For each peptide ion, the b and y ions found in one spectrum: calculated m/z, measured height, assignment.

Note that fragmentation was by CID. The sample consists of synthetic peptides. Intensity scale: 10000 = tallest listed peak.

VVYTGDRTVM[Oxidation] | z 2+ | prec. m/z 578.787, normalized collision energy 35
#1 166.053/500 = y1
#2 199.144/1700 = b2
#3 265.122/900 = y2
#4 362.207/1100 = b3
#5 366.169/200 = y3
#6 398.187/200 = y7 2+
#7 446.730/100 = b8 2+
#8 463.255/1600 = b4
#9 479.719/10000 = y8 2+
#10 496.264/200 = b9 2+
#11 520.277/700 = b5
#12 522.270/500 = y4
#13 529.253/600 = y9 2+
#14 635.304/200 = b6
#15 637.297/1100 = y5
#16 694.319/4500 = y6
#17 791.405/500 = b7
#18 795.367/3799 = y7
#19 892.452/800 = b8
#20 958.430/7100 = y8
#21 991.521/4700 = b9

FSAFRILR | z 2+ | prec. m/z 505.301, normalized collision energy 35
#1 175.119/5601 = y1
#2 235.108/1400 = b2
#3 279.198/500 = y4 2+
#4 288.203/2900 = y2
#5 305.161/300 = b5 2+
#6 306.145/600 = b3
#7 352.732/1100 = y5 2+
#8 361.703/600 = b6 2+
#9 388.250/2100 = y6 2+
#10 401.287/2400 = y3
#11 418.245/700 = b7 2+
#12 431.767/2400 = y7 2+
#13 453.213/600 = b4
#14 557.388/500 = y4
#15 609.314/2000 = b5
#16 704.457/500 = y5
#17 722.398/1700 = b6
#18 775.494/500 = y6
#19 835.482/10000 = b7
#20 862.526/900 = y7

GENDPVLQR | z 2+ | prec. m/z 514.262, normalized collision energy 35
#1 175.119/800 = y1
#2 187.071/1000 = b2
#3 301.114/500 = b3
#4 303.178/2600 = y2
#5 364.208/100 = y6 2+
#6 416.262/6602 = y3
#7 421.230/4199 = y7 2+
#8 612.383/10000 = y5
#9 725.346/1300 = b7
#10 727.410/1700 = y6
#11 841.453/2100 = y7
#12 853.405/900 = b8

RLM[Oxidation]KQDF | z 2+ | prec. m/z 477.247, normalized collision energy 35
#1 166.086/600 = y1
#2 270.192/300 = b2
#3 281.113/1100 = y2
#4 337.194/500 = b5 2+
#5 394.708/10000 = b6 2+
#6 399.197/100 = y6 2+
#7 409.172/400 = y3
#8 417.228/1600 = b3
#9 537.267/300 = y4
#10 545.323/2400 = b4
#11 673.381/1600 = b5
#12 684.302/100 = y5
#13 788.408/200 = b6

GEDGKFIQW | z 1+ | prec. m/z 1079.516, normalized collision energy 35
#1 333.156/200 = y2
#2 359.120/300 = b4
#3 446.240/400 = y3
#4 487.215/2100 = b5
#5 593.308/300 = y4
#6 634.283/3601 = b6
#7 721.403/300 = y5
#8 747.367/10000 = b7
#9 778.425/2600 = y6
#10 875.426/8999 = b8
#11 893.452/2100 = y7

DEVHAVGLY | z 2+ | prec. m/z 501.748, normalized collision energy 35
#1 182.081/4399 = y1
#2 245.077/900 = b2
#3 295.165/400 = y2
#4 344.145/200 = b3
#5 352.187/1300 = y3
#6 411.211/1801 = b8 2+
#7 451.255/100 = y4
#8 481.204/200 = b4
#9 552.241/300 = b5
#10 651.310/3401 = b6
#11 659.351/700 = y6
#12 708.331/800 = b7
#13 758.420/1400 = y7
#14 821.415/10000 = b8

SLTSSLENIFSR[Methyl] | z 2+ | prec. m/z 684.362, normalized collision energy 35
#1 201.123/300 = b2
#2 276.167/2400 = y2
#3 302.171/1200 = b3
#4 389.203/400 = b4
#5 423.235/6499 = y3
#6 476.235/700 = b5
#7 490.264/200 = y8 2+
#8 533.780/300 = y9 2+
#9 536.319/1899 = y4
#10 584.304/9502 = y10 2+
#11 589.319/2100 = b6
#12 640.846/200 = y11 2+
#13 650.362/5698 = y5
#14 718.362/1400 = b7
#15 779.405/10000 = y6
#16 832.405/600 = b8
#17 892.489/4600 = y7
#18 945.489/3899 = b9
#19 979.521/3501 = y8
#20 1066.553/3601 = y9
#21 1092.557/2200 = b10
#22 1167.600/2700 = y10
#23 1179.589/1000 = b11